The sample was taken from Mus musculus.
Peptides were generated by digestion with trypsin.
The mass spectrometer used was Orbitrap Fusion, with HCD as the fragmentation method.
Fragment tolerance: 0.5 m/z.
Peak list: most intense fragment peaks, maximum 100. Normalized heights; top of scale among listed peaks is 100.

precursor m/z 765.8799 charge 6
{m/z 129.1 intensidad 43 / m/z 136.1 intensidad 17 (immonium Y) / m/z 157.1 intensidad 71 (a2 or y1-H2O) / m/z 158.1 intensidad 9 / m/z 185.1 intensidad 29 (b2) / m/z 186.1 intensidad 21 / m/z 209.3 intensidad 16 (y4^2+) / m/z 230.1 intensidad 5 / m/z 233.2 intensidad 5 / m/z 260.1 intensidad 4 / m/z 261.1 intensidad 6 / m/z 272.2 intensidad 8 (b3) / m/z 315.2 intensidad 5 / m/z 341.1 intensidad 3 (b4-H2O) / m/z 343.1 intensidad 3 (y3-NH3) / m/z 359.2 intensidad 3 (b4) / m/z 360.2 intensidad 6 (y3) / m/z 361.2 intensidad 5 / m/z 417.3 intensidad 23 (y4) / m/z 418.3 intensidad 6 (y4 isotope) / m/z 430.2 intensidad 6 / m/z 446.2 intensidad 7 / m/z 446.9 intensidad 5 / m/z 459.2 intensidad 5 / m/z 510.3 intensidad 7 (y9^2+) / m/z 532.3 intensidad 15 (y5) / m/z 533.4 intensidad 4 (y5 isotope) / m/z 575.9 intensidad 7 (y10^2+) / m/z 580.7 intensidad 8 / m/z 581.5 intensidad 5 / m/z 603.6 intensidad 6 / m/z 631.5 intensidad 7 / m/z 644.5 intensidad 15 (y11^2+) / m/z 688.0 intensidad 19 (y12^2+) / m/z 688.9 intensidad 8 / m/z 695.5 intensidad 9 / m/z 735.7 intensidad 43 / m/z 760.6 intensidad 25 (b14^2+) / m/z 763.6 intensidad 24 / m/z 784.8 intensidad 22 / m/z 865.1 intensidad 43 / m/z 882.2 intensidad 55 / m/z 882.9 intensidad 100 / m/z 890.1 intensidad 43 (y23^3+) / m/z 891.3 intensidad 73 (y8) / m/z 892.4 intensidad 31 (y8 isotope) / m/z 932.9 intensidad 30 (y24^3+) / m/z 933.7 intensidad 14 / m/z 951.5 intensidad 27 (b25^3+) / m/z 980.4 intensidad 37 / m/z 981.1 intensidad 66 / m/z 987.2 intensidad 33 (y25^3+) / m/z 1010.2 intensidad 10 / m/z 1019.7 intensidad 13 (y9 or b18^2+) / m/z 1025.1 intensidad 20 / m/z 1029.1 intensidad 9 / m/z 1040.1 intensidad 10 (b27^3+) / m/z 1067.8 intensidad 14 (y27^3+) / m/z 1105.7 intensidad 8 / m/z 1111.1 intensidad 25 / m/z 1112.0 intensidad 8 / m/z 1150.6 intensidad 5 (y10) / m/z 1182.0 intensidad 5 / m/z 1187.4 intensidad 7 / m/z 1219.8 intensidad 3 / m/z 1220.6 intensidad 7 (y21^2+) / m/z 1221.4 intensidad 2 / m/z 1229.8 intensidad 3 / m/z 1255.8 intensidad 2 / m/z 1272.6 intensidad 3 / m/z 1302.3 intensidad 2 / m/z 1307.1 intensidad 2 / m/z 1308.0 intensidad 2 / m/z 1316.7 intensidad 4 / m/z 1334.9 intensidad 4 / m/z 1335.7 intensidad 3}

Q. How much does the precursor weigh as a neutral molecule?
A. 4589.236 Da, the result of (m/z minus 1.00728) times 6.

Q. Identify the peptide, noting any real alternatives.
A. ALSSEGKPYVTKEELYQNLTREQADYCVSHMKPYVDGKGR, probability 99%

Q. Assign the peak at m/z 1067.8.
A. The annotation at m/z 1067.8 is y27^3+, which stands for the last 27 residues (ELYQNLTREQADYCVSHMKPYVDGKGR), charge 3+.

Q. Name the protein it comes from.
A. Spectrin alpha chain, non-erythrocytic 1 (Sptan1, P16546), residues 2415 to 2454.

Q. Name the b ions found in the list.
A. b2, b3, b4, b14, b25 and b27.